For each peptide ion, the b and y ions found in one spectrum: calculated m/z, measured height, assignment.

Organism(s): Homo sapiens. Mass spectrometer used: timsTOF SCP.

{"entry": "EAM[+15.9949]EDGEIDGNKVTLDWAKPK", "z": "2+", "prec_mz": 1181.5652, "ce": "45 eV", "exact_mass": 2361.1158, "peaks": [[443.298, 95, "y4"], [592.192, 70, "b5"], [629.377, 100, "y5"], [778.256, 65, "b7"], [1006.367, 70, "b9"]]}

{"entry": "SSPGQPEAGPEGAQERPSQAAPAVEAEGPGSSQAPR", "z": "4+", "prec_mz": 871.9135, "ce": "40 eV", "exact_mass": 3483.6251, "peaks": [[272.172, 41, "y2"], [343.209, 24, "y3"], [400.206, 100, "y8 2+"], [428.717, 86, "y9 2+"], [457.204, 47, "b5"], [471.267, 48, "y4"], [493.239, 72, "y10 2+"], [528.757, 46, "y11 2+"], [558.299, 34, "y5"], [593.278, 58, "y12 2+"], [642.813, 40, "y13 2+"], [645.331, 34, "y6"], [702.353, 30, "y7"], [754.337, 32, "b8"], [799.406, 70, "y8"], [838.387, 75, "b17 2+"], [856.427, 52, "y9"], [861.924, 33, "y18 2+"], [945.932, 37, "b19 2+"], [981.451, 65, "b20 2+"], [985.470, 59, "y10"], [1016.970, 29, "b21 2+"], [1037.453, 16, "b11"], [1056.507, 35, "y11"], [1101.015, 64, "b23 2+"], [1150.549, 36, "b24 2+"], [1215.070, 24, "b25 2+"]]}

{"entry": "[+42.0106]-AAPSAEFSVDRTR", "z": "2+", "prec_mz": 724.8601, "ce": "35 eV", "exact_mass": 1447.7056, "peaks": [[282.145, 100, "b3"], [432.268, 45, "y3"], [569.257, 66, "b6"], [646.363, 46, "y5"], [716.325, 35, "b7"], [803.357, 47, "b8"], [1167.575, 27, "y10"], [1264.628, 49, "y11"]]}

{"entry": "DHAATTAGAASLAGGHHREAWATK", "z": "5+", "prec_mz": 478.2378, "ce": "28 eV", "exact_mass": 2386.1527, "peaks": [[248.160, 33, "y2"], [253.093, 30, "b2"], [319.198, 46, "y3"], [324.130, 64, "b3"], [334.654, 62, "b7 2+"], [395.167, 54, "b4"], [431.233, 51, "y7 2+"], [496.215, 50, "b5"], [499.762, 32, "y8 2+"], [505.277, 10, "y4"], [568.291, 33, "y9 2+"], [596.802, 27, "y10 2+"], [597.263, 32, "b6"], [625.313, 45, "y11 2+"], [660.831, 100, "y12 2+"], [668.300, 34, "b7"], [695.329, 33, "b16 2+"], [705.357, 24, "y6"], [717.373, 31, "y13 2+"], [725.321, 48, "b8"], [760.889, 54, "y14 2+"], [796.358, 38, "b9"], [796.408, 40, "y15 2+"], [831.927, 31, "y16 2+"], [861.458, 16, "y7"], [867.396, 33, "b10"], [998.517, 32, "y8"]]}

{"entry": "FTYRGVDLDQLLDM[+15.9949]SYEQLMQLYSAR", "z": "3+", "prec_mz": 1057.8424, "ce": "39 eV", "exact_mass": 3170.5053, "peaks": [[333.188, 47, "y3"], [496.251, 100, "y4"], [555.292, 49, "y9 2+"], [598.291, 52, "b10 2+"], [609.336, 51, "y5"], [619.814, 67, "y10 2+"], [654.833, 47, "b11 2+"], [711.375, 40, "b12 2+"], [724.378, 37, "b6"], [737.394, 64, "y6"], [768.888, 50, "b13 2+"], [818.379, 51, "y13 2+"], [839.405, 35, "b7"], [842.406, 68, "b14 2+"], [868.435, 49, "y7"], [875.892, 53, "y14 2+"], [885.922, 49, "b15 2+"], [932.434, 32, "y15 2+"], [952.489, 28, "b8"], [967.454, 37, "b16 2+"], [981.519, 89, "y8"], [1031.975, 22, "b17 2+"], [1096.004, 44, "b18 2+"], [1109.577, 33, "y9"], [1152.546, 50, "b19 2+"], [1195.574, 14, "b10"], [1218.067, 47, "b20 2+"], [1238.620, 12, "y10"]]}

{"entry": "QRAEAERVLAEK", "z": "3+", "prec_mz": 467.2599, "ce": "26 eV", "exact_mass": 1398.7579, "peaks": [[276.155, 15, "y2"], [285.167, 24, "b2"], [347.193, 40, "y3"], [358.227, 41, "y6 2+"], [421.217, 30, "b7 2+"], [458.267, 44, "y8 2+"], [460.277, 30, "y4"], [470.752, 57, "b8 2+"], [485.247, 18, "b4"], [522.788, 38, "y9 2+"], [527.294, 40, "b9 2+"], [556.284, 26, "b5"], [558.306, 41, "y10 2+"], [559.345, 21, "y5"], [562.812, 92, "b10 2+"], [627.333, 100, "b11 2+"], [636.357, 36, "y11 2+"], [685.326, 18, "b6"]]}

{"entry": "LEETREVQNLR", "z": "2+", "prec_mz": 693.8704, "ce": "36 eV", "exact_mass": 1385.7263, "peaks": [[243.134, 79, "b2"], [473.224, 54, "b4"], [530.305, 100, "y4"], [629.373, 62, "y5"], [758.368, 75, "b6"], [758.416, 41, "y6"]]}

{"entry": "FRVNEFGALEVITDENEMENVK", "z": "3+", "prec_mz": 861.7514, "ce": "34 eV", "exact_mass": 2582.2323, "peaks": [[360.224, 72, "y3"], [496.721, 59, "y8 2+"], [582.296, 69, "b10 2+"], [604.759, 100, "y10 2+"], [631.830, 61, "b11 2+"], [688.372, 12, "b12 2+"], [710.835, 48, "y12 2+"], [749.350, 39, "y6"], [863.393, 40, "y7"], [1107.462, 7, "y9"], [1163.584, 6, "b10"], [1208.510, 32, "y10"]]}

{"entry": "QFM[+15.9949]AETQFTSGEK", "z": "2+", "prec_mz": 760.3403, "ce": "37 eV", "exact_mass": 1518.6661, "peaks": [[276.134, 56, "b2"], [276.155, 40, "y2"], [333.177, 46, "y3"], [420.209, 58, "y4"], [423.170, 28, "b3"], [494.207, 9, "b4"], [521.257, 49, "y5"], [623.249, 30, "b5"], [668.325, 100, "y6"], [796.384, 34, "y7"], [897.431, 18, "y8"], [1026.474, 57, "y9"], [1097.511, 54, "y10"], [1244.525, 36, "b11"], [1244.546, 14, "y11"]]}

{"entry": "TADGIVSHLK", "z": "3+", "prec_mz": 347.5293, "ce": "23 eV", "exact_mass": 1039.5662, "peaks": [[397.256, 56, "y3"], [434.748, 100, "y8 2+"], [484.288, 94, "y4"], [583.356, 69, "y5"], [696.440, 58, "y6"], [753.462, 44, "y7"], [868.489, 47, "y8"]]}

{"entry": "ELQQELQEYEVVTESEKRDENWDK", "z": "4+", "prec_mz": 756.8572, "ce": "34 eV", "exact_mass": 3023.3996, "peaks": [[243.134, 63, "b2"], [262.140, 46, "y2"], [371.193, 50, "b3"], [448.219, 24, "y3"], [499.251, 38, "b4"], [545.767, 53, "y8 2+"], [610.289, 62, "y9 2+"], [628.294, 67, "b5"], [653.805, 48, "y10 2+"], [691.305, 12, "y5"], [718.326, 100, "y11 2+"], [741.378, 39, "b6"], [768.850, 70, "y12 2+"], [818.384, 76, "y13 2+"], [867.918, 59, "y14 2+"], [869.436, 26, "b7"], [932.440, 72, "y15 2+"], [998.479, 27, "b8"], [1013.971, 63, "y16 2+"], [1078.493, 18, "y17 2+"], [1090.528, 25, "y8"], [1142.522, 25, "y18 2+"], [1161.542, 35, "b9"], [1199.064, 29, "y19 2+"], [1435.645, 25, "y11"]]}

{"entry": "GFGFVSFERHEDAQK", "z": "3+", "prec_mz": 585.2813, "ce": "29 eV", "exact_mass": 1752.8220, "peaks": [[262.119, 42, "b3"], [275.171, 30, "y2"], [346.208, 25, "y3"], [409.187, 28, "b4"], [442.223, 38, "y7 2+"], [461.235, 36, "y4"], [506.744, 28, "y8 2+"], [580.278, 77, "y9 2+"], [590.278, 25, "y5"], [595.287, 24, "b6"], [623.794, 39, "y10 2+"], [673.328, 58, "y11 2+"], [727.337, 25, "y6"], [746.863, 44, "y12 2+"], [775.373, 100, "y13 2+"], [1027.500, 7, "b9"]]}

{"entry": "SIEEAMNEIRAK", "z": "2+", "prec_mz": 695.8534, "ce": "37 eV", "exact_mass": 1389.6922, "peaks": [[330.166, 49, "b3"], [459.209, 97, "b4"], [487.335, 67, "y4"], [530.246, 79, "b5"], [616.378, 52, "y5"], [661.286, 61, "b6"], [730.421, 41, "y6"], [775.329, 64, "b7"], [861.461, 51, "y7"], [932.498, 42, "y8"], [1061.541, 65, "y9"], [1190.583, 100, "y10"]]}